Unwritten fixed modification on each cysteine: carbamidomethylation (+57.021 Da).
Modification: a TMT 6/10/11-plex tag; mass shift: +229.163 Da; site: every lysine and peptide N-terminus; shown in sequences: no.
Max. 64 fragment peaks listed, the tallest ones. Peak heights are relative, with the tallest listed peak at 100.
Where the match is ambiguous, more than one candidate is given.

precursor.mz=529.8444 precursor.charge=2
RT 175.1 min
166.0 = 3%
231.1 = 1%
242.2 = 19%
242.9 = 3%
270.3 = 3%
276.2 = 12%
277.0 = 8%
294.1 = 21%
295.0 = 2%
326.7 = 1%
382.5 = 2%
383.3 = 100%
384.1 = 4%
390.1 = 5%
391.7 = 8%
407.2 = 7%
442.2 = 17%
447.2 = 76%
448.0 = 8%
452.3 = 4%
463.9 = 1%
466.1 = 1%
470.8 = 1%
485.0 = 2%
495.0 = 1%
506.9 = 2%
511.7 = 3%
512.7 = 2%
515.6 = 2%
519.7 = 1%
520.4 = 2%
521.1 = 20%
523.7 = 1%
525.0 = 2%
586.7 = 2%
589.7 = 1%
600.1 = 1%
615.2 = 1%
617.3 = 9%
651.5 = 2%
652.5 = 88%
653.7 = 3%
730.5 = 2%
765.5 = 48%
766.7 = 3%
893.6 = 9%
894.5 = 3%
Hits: {"VLPILQF": "99%"}
Modified residues: only the fixed ones | Theoretical neutral mass: 1057.6739 Da | Matched intensity: 47% | Backbone bonds with an ion: 5 of 6 | Species: Paratrimastix pyriformis | Precursor neutral mass: 1057.674 Da | Specificity: one end was not made by the enzyme
Peaks accounted for:
mz,ion
166.0,y1
294.1,y2
407.2,y3
520.4,y4
617.3,y5
442.2,b2
652.5,b4
765.5,b5
893.6,b6
276.2,y2-H2O
390.1,y3-NH3
521.1,prec-H2O^2
894.5,b6+i

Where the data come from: This sample is of Paratrimastix pyriformis origin. The digestion used trypsin. Run on Orbitrap Fusion, fragmented with CID. The fragment scans are low resolution (about ±0.5 m/z).